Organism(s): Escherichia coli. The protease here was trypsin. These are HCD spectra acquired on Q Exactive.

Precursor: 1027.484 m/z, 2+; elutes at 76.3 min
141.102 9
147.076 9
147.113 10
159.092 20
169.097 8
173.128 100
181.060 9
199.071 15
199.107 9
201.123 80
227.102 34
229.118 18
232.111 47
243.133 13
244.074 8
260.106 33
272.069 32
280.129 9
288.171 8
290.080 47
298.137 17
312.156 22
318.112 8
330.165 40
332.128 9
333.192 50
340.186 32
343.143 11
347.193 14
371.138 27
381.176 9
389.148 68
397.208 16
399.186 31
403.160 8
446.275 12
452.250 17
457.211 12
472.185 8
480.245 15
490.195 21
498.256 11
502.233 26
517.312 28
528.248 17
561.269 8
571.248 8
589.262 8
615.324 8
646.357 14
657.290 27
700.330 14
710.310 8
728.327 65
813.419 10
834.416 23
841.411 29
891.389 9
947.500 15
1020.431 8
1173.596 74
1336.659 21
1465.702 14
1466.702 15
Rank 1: SLEC[Carbamidomethyl]VEYPELGMEAIWK - very high, 99%
Formula: C92H140N20O29S2; Intensity explained: 58%; Backbone bonds with an ion: 13 of 16; Protein's organism: Escherichia coli; Precursor neutral mass: 2052.953 Da
Peak identities:
a2 173.128
b2 201.123
y10 1173.596
EC[Carbamidomethyl]V internal 389.148
y2 333.192
b3 330.165
PEL internal 340.186
y4 517.312
EC[Carbamidomethyl]V-H2O internal 371.138
PELGME internal 657.290
LEC[Carbamidomethyl]V internal 502.233
y7 834.416
b3-H2O 312.156
b4 490.195
y11 1336.659
Imm-W 159.092
PELGM internal 528.248
PELG internal 397.208
y8 947.500
y12 isotope 1466.702
y5 646.357
y12 1465.702
y3 446.275
y1 147.113
MEA internal 332.128
b5 589.262
a5 561.269
b4-H2O 472.185
b5-H2O 571.248
GME internal 318.112